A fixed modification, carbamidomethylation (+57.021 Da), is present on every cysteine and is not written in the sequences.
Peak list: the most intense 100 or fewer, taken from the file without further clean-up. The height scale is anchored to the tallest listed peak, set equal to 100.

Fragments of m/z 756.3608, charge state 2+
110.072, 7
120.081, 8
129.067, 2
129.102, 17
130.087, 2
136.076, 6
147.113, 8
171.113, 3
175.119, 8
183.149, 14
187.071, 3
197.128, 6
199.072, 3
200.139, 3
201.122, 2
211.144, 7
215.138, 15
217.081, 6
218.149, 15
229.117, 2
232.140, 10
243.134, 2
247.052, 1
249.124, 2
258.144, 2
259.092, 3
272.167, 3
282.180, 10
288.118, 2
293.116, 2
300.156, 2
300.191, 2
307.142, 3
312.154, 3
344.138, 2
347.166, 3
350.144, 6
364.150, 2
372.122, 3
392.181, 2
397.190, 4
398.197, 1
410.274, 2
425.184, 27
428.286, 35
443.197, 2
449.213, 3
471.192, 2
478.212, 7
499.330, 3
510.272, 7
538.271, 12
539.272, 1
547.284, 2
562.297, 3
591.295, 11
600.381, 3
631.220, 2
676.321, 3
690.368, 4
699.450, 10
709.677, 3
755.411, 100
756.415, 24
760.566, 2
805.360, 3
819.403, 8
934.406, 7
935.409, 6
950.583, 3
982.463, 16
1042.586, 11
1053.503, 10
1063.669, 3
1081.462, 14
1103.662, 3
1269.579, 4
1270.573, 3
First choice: EISEAYEVLSDEK - 0.99
Modifications: none
Elemental formula: C65H102N14O27
Calculated monoisotopic mass: 1510.7039 Da
Precursor error: +2.1 ppm
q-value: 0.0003
Source protein: DnaJ homolog subfamily B member 6 isoform X2 (408966, A0A7M7GWN2)
Measured neutral mass: 1510.707 Da
Annotation:
| m/z | ion |
|---|---|
| 129.102 | y1-H2O |
| 982.463 | y8 |
| 215.138 | a2 |
| 591.295 | y5 |
| 282.180 | VLS-H2O internal |
| 1053.503 | y9 |
| 147.113 | y1 |
| 819.403 | y7 |
| 478.212 | y4 |
| 136.076 | imm(Y) |
| 690.368 | y6 |
| 1269.579 | y11 |
| 1270.573 | y11+i |
| 312.154 | b3-H2O |
| 130.087 | y1-NH3 |
| 392.181 | YEV internal |
| 288.118 | SEA internal |
| 243.134 | b2 |
| 364.150 | EAY internal |
| 258.144 | y2-H2O |
| 300.191 | VLS internal |

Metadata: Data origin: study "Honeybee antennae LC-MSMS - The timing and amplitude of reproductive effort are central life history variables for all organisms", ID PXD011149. The sample is from Apis mellifera. The proteins underwent trypsin digestion. MS used: Q Exactive.